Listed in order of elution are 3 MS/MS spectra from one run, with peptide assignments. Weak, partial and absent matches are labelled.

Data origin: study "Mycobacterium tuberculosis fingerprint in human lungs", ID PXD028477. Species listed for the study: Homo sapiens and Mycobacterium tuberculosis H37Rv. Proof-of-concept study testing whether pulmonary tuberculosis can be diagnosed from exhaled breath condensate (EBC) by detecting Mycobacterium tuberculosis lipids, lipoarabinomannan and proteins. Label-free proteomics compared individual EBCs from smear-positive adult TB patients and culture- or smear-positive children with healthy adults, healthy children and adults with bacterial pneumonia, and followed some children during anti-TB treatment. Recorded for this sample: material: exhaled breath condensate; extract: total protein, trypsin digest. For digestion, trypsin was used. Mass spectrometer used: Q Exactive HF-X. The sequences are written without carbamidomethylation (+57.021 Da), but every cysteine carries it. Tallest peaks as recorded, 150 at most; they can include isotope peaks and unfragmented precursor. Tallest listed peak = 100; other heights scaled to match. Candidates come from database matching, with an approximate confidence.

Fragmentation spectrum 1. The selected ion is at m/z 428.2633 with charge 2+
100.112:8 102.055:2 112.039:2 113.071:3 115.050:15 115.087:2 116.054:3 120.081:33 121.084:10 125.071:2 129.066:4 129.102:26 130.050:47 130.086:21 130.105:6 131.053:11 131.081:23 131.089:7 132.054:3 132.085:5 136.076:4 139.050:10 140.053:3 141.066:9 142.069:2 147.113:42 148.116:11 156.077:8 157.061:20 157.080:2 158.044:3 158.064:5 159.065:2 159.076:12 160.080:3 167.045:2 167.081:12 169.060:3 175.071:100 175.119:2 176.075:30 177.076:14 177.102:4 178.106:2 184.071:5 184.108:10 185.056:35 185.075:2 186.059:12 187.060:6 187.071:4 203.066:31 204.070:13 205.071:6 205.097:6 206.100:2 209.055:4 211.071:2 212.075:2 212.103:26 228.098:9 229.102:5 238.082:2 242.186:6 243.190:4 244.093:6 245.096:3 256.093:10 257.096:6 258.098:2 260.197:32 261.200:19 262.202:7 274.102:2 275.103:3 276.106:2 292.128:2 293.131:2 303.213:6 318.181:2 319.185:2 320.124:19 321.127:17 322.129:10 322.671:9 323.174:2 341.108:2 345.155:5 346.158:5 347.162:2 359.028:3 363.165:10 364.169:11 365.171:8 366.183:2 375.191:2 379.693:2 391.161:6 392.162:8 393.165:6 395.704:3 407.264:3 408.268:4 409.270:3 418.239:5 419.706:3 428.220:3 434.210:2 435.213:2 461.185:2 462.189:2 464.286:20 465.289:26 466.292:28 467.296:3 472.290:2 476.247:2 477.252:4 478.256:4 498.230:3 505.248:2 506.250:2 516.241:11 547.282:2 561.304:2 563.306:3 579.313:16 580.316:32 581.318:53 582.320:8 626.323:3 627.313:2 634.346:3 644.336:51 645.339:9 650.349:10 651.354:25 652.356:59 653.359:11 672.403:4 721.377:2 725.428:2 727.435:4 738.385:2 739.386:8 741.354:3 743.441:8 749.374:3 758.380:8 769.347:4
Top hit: none found
Seems to contain ions of: DSADGFLK, charge 2, m/z 426.71; its peaks: 147.113 (y1) | 203.066 (b2) | 260.197 (y2) | 274.102 (b3) | 407.264 (y3) | 464.286 (y4) | 579.313 (y5) | 650.349 (y6)

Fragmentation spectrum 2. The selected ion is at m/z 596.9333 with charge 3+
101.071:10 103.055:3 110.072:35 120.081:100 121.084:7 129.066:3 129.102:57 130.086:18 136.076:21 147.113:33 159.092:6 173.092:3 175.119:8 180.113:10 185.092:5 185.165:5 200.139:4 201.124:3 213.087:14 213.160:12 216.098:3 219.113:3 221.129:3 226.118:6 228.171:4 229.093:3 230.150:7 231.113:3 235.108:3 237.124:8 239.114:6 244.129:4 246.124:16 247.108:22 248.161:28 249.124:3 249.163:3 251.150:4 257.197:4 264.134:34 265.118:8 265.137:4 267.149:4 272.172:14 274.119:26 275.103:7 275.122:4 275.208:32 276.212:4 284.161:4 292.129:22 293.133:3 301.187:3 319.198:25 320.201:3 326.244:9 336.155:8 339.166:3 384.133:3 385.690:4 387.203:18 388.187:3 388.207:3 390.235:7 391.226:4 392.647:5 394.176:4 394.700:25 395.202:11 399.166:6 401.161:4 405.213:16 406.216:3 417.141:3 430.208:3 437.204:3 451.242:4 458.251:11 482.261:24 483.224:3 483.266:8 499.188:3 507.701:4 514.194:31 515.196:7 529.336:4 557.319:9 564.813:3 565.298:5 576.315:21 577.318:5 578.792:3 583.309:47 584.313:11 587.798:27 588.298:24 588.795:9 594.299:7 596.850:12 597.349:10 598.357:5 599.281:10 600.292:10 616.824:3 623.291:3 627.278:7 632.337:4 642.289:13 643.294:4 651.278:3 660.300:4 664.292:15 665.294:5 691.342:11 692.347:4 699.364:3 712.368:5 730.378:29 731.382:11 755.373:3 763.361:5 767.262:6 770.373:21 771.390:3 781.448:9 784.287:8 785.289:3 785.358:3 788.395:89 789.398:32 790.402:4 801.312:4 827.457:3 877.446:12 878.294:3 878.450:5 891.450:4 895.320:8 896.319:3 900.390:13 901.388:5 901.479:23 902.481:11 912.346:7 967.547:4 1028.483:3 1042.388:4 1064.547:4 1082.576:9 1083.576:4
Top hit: unidentified

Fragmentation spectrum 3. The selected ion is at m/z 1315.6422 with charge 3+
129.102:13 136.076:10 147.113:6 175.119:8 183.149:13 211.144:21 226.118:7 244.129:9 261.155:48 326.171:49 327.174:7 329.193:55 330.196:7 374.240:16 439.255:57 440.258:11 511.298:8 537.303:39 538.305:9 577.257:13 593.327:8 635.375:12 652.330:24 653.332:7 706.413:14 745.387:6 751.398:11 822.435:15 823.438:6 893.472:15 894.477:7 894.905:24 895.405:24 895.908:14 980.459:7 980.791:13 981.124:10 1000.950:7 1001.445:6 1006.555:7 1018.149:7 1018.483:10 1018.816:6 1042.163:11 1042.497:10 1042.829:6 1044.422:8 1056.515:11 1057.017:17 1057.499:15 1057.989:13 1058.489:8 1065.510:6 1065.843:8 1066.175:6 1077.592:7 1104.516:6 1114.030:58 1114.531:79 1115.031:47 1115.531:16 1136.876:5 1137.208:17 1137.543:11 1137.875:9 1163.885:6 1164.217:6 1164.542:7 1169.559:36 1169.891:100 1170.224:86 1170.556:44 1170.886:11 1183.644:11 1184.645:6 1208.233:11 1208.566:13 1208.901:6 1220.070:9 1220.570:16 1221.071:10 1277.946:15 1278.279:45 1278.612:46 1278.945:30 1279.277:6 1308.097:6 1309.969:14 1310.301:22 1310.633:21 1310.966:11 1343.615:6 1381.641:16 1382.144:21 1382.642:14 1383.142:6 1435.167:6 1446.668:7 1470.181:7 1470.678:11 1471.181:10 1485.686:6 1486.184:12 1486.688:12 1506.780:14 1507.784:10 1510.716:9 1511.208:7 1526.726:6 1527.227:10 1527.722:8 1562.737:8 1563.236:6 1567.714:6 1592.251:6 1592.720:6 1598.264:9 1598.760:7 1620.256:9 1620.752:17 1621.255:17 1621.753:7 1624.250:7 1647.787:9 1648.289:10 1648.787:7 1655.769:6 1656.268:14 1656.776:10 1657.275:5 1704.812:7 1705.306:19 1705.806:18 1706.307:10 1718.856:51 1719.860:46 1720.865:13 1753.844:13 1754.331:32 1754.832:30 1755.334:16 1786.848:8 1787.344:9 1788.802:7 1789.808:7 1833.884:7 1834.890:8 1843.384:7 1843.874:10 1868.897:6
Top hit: unidentified